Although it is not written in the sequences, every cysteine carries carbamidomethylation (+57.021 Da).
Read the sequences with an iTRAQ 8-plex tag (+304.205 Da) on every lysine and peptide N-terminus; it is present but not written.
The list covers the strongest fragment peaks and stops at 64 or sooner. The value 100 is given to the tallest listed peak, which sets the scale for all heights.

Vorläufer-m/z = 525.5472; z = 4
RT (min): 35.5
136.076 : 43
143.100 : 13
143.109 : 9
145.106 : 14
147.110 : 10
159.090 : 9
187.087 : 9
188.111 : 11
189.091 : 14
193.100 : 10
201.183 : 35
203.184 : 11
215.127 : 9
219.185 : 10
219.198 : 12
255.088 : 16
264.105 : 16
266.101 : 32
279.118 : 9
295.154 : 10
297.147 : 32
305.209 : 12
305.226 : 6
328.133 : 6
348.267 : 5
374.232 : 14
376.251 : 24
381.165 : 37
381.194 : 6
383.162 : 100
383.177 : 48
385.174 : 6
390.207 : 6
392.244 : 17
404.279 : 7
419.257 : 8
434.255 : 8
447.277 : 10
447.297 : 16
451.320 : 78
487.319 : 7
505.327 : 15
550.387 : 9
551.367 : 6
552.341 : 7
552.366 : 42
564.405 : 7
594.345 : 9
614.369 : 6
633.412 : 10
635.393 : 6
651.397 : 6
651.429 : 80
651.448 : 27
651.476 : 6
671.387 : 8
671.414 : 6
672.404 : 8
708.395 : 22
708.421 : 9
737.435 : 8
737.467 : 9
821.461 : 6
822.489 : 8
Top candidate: AAFNLYTETLGYK
P(correct): 0.70
Could also be: SLRQSNGSETGQVK - 0.10
Fragment assignments for the leading candidate: 451.32 y1, 614.37 y2, 671.41 y3, 376.25 b1, 594.35 b3, 708.40 b4, 136.08 imm(Y)

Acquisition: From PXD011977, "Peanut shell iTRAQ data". The sample was prepared from Arachis hypogaea. Recorded for this sample: run type: fraction series; material: shell; extract: high-pH reversed-phase peptide fraction; itraq channels: mixed treatment conditions. Protease for the digest: trypsin. The peptides were measured on TripleTOF 5600.